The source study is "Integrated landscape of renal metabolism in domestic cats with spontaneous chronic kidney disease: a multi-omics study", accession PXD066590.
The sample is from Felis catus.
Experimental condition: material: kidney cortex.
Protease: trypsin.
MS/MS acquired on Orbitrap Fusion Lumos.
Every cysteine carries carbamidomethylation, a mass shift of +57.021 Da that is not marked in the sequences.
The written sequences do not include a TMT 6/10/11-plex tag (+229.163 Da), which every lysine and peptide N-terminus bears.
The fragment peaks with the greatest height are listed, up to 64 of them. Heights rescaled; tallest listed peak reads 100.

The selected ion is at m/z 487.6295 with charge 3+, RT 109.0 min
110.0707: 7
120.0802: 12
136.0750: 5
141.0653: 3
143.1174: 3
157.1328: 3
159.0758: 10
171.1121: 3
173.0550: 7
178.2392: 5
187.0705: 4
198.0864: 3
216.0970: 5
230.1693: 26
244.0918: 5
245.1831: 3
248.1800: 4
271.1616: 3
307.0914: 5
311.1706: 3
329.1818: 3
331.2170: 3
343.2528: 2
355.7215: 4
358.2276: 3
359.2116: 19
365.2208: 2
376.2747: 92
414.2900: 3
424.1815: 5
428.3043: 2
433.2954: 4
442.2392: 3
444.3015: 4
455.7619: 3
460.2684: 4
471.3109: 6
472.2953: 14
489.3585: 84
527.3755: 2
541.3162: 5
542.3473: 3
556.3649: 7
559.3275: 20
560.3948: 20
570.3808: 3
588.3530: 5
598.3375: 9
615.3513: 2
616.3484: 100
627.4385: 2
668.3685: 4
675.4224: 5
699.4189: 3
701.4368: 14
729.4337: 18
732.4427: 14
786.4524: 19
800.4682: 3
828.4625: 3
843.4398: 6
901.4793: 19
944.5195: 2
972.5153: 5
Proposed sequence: ELSGLGN[Deamidated]ALK
Certainty: 99%
Modifications: deamidation on N7
Theoretical neutral mass: 1459.8652 Da
Intensity explained: 79%
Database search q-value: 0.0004
Protein match: Very long-chain specific acyl-CoA dehydrogenase, mitochondrial (ACADVL, A0ABI7XNW4)
Peak identities:
  143.12 internal-GL-28
  159.08 internal-N[Deamidated]A-28
  171.11 internal-GL
  173.06 internal-GN[Deamidated]
  187.07 internal-N[Deamidated]A
  230.17 cleaved tag
  244.09 internal-GN[Deamidated]A
  245.18 y_2^2
  331.22 a_1
  359.21 b_1
  376.27 y_1
  444.30 a_2
  472.30 b_2
  489.36 y_2
  541.32 b_3-18
  559.33 b_3
  560.39 y_3
  588.35 a_4
  598.34 b_4-18
  616.35 b_4
  675.42 y_4
  701.44 a_5
  729.43 b_5
  732.44 y_5
  786.45 b_6
  901.48 b_7
  944.52 a_8
  972.52 b_8